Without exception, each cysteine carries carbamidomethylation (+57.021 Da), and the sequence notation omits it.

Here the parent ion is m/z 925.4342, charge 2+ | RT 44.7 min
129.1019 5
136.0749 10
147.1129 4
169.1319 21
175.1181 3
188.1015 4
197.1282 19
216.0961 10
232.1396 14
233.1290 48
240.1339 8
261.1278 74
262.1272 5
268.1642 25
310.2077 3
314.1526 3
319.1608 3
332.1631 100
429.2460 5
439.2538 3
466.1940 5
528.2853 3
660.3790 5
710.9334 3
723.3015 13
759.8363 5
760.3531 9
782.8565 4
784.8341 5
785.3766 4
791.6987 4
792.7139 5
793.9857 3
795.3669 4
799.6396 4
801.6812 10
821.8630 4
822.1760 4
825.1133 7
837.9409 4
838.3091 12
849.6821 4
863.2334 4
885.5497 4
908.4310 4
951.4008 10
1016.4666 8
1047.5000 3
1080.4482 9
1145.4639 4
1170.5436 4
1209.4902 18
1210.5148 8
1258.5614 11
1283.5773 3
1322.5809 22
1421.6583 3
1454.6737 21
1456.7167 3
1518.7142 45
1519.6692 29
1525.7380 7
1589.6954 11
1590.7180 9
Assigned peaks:
| m/z | ion |
|---|---|
| 129.1019 | y1-H2O |
| 147.1129 | y1 |
| 197.1282 | b2-CH4SO |
| 233.1290 | a2 |
| 261.1278 | b2 |
| 268.1642 | b3-CH4SO |
| 314.1526 | b3-H2O |
| 319.1608 | y3 |
| 332.1631 | b3 |
| 439.2538 | PVLE internal |
| 466.1940 | y4 |
| 528.2853 | b5 |
| 723.3015 | y6 |
| 795.3669 | y14²⁺ |
| 838.3091 | y7 |
| 951.4008 | y8 |
| 1080.4482 | y9 |
| 1209.4902 | y10 |
| 1322.5809 | y11 |
| 1421.6583 | y12 |
| 1518.7142 | y13 |
| 1525.7380 | y14-CH4SO |
Suggested sequence: M(ox)IAPVLEELDQEM(ox)GDK 99%
Molecular formula: C77H128N18O30S2
Calculated mass: 1848.8485 Da
Precursor mass error: +2.9 ppm
Matched intensity: 60%
Source protein: Thioredoxin (trxA, P14949)
Location: 34-49
Species: Bacillus subtilis
Precursor neutral mass: 1848.854 Da

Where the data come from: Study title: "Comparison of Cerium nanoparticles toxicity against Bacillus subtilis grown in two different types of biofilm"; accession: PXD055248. The sample originates from Bacillus subtilis. Protease for the digest: trypsin. Measured on Q Exactive.